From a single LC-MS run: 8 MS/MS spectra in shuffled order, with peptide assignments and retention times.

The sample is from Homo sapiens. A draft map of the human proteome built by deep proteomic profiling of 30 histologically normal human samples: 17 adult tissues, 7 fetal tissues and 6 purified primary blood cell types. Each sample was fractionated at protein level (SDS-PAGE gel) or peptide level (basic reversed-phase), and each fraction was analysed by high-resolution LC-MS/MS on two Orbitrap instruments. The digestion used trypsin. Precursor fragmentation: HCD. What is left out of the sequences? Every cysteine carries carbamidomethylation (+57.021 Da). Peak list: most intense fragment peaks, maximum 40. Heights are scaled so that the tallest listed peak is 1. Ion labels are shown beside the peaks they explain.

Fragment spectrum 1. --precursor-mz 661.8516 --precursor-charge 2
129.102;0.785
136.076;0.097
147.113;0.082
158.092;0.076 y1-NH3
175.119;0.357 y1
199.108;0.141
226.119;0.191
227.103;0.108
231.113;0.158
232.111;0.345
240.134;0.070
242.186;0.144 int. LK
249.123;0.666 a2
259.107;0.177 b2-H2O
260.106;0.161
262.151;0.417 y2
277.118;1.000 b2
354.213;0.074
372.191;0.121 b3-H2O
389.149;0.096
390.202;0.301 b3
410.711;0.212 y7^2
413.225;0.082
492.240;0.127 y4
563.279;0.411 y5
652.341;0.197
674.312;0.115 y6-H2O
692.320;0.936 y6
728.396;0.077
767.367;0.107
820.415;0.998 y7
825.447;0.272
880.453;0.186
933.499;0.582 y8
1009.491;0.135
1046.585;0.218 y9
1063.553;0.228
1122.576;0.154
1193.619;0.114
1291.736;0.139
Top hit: EFLLKEATESR (0.99)
Elution time: 42.2 minutes

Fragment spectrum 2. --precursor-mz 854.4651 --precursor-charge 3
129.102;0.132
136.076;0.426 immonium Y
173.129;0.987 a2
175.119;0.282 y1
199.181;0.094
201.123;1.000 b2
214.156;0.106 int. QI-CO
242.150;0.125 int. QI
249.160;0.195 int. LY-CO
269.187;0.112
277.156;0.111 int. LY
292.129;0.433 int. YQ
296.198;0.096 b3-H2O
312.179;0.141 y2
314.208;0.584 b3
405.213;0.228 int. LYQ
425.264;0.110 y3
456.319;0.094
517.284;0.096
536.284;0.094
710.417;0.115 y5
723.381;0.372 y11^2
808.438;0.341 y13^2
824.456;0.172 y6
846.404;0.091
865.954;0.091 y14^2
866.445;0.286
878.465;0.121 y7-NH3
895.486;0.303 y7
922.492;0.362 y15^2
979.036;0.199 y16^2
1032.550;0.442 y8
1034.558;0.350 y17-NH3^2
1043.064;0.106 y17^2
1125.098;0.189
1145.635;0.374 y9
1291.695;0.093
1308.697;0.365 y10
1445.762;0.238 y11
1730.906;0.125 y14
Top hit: SLLYQILDGIHYLHANWVLHR (0.99)
Elution time: 77.9 minutes

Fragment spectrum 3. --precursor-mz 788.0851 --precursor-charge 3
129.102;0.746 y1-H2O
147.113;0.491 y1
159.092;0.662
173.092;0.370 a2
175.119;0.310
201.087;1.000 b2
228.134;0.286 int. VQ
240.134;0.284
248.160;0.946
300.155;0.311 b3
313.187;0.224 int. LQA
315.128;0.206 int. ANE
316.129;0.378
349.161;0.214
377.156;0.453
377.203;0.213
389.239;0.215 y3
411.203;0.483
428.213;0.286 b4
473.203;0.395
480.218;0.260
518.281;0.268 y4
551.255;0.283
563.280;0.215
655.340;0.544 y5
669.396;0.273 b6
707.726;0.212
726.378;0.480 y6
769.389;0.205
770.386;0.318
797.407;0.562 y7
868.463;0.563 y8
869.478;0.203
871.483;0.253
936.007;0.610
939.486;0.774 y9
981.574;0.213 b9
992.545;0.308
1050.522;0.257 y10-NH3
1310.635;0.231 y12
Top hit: AEVQKLQALANEQAAAAHELEK (0.99)
Elution time: 53.0 minutes

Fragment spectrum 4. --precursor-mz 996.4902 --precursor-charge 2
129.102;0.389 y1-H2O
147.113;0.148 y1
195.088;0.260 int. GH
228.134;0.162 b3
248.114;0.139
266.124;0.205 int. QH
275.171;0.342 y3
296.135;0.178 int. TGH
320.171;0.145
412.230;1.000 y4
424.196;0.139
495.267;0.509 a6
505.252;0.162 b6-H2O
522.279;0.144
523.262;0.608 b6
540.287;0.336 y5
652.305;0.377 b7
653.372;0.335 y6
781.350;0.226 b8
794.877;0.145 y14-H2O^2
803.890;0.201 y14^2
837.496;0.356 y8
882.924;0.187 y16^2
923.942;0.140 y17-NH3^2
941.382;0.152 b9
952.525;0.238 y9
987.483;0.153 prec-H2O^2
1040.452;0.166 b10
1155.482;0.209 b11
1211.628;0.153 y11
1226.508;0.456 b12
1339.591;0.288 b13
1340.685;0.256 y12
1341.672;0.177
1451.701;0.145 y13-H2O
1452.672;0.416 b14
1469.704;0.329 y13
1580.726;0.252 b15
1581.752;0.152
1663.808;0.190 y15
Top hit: GAVTGHEECVDALLQHGAK (0.90)
Elution time: 42.4 minutes

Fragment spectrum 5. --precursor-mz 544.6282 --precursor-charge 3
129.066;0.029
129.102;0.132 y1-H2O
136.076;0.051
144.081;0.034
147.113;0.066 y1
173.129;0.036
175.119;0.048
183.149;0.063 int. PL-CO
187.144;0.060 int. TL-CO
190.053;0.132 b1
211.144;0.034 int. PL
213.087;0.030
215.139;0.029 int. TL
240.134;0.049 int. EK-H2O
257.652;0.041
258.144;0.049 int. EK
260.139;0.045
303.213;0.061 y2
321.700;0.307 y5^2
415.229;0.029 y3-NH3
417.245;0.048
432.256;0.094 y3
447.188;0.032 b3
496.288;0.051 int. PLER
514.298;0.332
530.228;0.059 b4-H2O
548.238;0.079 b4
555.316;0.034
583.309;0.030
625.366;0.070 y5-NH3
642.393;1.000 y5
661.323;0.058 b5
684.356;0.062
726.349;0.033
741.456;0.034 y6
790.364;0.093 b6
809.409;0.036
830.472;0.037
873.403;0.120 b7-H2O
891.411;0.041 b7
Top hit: (+42.01)-M(+15.99)EKTLETVPLERK (0.99)
Elution time: 37.0 minutes

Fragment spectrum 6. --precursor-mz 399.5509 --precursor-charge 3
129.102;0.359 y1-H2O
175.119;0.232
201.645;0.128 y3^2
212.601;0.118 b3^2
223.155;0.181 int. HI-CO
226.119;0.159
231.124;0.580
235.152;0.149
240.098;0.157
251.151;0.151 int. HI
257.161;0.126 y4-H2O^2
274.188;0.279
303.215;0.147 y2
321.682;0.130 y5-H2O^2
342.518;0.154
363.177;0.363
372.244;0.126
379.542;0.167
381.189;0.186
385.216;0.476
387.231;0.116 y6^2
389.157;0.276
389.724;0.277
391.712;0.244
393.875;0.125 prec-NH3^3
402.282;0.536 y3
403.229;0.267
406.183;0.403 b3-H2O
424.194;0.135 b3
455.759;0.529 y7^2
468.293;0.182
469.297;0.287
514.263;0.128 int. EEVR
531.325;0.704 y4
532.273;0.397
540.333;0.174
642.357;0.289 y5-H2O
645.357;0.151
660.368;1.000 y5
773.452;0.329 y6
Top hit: (+43.01)-DKHIEEVRK (0.98)
Elution time: 12.0 minutes

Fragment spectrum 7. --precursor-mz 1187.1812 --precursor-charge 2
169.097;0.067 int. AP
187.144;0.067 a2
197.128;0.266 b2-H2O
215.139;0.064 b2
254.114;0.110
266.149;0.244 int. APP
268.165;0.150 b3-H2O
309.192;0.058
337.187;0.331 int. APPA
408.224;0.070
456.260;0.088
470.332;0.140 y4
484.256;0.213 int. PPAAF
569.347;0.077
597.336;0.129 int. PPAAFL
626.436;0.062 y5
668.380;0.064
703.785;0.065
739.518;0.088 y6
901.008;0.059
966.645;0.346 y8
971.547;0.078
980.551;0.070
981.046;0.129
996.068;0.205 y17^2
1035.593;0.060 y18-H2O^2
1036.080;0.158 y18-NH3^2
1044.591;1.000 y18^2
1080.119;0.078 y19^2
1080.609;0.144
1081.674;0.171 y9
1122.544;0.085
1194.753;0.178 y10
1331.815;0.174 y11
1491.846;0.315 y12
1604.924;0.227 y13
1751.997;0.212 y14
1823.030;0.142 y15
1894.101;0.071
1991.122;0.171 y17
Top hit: LTAPPAAFLCHLDNLLRPLLK (0.99)
Elution time: 79.4 minutes

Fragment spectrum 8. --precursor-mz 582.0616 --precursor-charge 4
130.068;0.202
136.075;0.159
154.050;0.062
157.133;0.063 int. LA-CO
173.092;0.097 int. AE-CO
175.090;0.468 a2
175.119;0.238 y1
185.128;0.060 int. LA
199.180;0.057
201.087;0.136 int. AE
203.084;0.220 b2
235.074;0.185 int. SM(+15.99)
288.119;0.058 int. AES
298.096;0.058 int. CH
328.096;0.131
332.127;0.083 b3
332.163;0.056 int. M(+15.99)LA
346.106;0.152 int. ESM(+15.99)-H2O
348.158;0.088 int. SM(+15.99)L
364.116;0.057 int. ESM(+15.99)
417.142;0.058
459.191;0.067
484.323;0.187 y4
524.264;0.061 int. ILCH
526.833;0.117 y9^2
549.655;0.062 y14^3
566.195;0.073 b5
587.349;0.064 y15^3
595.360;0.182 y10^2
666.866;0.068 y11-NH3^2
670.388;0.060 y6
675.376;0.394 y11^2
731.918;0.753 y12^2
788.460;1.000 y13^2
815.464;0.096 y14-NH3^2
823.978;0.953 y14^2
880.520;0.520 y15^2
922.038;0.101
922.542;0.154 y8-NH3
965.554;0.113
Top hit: MAESM(+15.99)LAILCHILRGEPVIR (0.95)
Elution time: 68.1 minutes